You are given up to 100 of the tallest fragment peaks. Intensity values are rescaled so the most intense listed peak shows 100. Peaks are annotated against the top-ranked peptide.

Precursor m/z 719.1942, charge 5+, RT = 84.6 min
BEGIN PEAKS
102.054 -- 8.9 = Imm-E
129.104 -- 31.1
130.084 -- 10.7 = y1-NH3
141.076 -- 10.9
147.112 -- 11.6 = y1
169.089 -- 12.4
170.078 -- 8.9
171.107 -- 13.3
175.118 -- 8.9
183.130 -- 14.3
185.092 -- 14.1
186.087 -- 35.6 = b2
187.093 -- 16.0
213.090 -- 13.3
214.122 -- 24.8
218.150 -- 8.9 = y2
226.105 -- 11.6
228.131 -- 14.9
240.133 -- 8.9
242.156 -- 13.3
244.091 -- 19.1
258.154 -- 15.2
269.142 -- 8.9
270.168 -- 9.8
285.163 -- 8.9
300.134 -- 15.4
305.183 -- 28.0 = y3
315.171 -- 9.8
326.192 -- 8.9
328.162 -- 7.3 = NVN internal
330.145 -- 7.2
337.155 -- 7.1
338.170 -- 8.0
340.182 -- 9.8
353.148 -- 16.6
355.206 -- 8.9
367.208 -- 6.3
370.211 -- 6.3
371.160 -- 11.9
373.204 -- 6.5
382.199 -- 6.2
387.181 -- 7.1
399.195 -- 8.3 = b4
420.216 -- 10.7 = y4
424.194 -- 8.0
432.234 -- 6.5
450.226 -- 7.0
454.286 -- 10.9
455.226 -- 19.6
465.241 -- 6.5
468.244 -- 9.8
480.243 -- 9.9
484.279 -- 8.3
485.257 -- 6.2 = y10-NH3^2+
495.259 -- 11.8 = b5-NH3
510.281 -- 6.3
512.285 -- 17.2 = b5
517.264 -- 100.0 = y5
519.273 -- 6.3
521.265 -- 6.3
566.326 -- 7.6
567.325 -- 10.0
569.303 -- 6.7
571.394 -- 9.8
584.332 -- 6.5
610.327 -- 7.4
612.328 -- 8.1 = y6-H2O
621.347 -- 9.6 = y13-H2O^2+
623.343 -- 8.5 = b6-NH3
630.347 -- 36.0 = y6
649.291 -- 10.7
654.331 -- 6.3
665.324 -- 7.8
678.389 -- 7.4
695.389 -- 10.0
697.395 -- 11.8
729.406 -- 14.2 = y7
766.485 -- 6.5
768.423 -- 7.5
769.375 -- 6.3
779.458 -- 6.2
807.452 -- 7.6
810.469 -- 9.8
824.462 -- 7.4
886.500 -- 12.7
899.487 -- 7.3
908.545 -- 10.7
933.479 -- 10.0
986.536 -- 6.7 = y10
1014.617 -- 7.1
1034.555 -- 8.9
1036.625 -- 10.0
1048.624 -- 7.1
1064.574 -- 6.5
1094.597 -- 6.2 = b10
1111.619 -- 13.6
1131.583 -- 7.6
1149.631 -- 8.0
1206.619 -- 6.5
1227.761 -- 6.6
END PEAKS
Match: ANVNIKPLEDKILVQINEAETTTASGLVIPDSAK, probability 90%
Precursor error: -1.7 ppm; Matched intensity: 31%; Bond coverage: 12 of 33; From protein: Co-chaperonin GroES (groES, Q8NSS1); Residues: 2-35; Order not shown by the fragments: A1-N2, V3-N4, K6-D10, K11-A24, S25-L27

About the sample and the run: The sample was obtained from Corynebacterium glutamicum ATCC 13032. Recorded for this sample: strain: ATCC 13032; genotype: wild type; material: cells; medium: glucose minimal medium; time: late exponential phase; treatment: regular iron; dose: 36 µM iron. The proteins were cleaved with trypsin. Data acquired on TripleTOF 6600.